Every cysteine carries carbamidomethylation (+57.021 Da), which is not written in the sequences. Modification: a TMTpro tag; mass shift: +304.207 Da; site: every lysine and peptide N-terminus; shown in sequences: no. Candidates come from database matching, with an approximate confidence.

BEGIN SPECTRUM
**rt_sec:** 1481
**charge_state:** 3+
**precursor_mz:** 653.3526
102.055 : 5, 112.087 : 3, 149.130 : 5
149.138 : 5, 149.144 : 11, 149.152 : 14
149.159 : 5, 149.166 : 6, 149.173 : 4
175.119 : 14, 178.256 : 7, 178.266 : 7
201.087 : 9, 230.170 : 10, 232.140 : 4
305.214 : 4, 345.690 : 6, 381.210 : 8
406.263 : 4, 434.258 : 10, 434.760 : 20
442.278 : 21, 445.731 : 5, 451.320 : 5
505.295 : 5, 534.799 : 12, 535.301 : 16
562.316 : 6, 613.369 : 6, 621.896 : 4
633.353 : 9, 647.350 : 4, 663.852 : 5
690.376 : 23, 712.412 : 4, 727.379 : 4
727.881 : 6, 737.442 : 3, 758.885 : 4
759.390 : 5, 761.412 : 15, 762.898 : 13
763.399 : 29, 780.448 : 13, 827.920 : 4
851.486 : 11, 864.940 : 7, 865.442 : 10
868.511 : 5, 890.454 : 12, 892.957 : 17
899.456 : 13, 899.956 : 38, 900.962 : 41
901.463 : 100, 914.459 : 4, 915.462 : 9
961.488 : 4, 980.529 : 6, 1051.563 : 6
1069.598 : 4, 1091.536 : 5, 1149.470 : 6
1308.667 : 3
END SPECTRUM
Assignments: 175.12 y1; 232.14 y2; 442.28 y4; 868.51 y9; 434.76 y9^2; 534.80 y11^2; 727.38 y16^2; 762.90 y17^2; 434.26 b1; 505.30 b2; 562.32 b3; 633.35 b4; 690.38 b5; 761.41 b6; 890.45 b7; 961.49 b8; 758.89 b14^2; 780.45 y8-NH3; 851.49 y9-NH3; 980.53 y10-NH3; 1051.56 y11-NH3; 1308.67 y14-NH3; 406.26 a1; 647.35 precursor-H2O^3; 102.06 E immonium; 112.09 R-NH3 immonium; 305.21 cleaved tag; 535.30 y11^2 isotope; 727.88 y16^2 isotope; 759.39 b14^2 isotope
Interpretation: EAGAGAEAEAGAARPLGR, 0.99
Mass error: +2.9 ppm | Cleavages seen: 12 of 17 | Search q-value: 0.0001 | Protein match: Nuclear protein localization protein 4 homolog (Nploc4, A0A991EQV5) | Neutral mass: 1957.036 Da | Order not fixed by the main ion series: A10-R14, P15-L16

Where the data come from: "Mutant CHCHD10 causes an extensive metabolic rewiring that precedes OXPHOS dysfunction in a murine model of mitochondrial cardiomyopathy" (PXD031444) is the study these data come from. Organism: Mus musculus. The study asks how mutant CHCHD10 drives metabolic rewiring and the mitochondrial integrated stress response in the heart before bioenergetic failure. Heart tissue from CHCHD10 knock-in mutant mice and wild-type controls was profiled by proteomics. Conditions of this sample: material: heart. The enzyme used for digestion was trypsin. Fragment spectra were generated by HCD and measured on Orbitrap Fusion Lumos.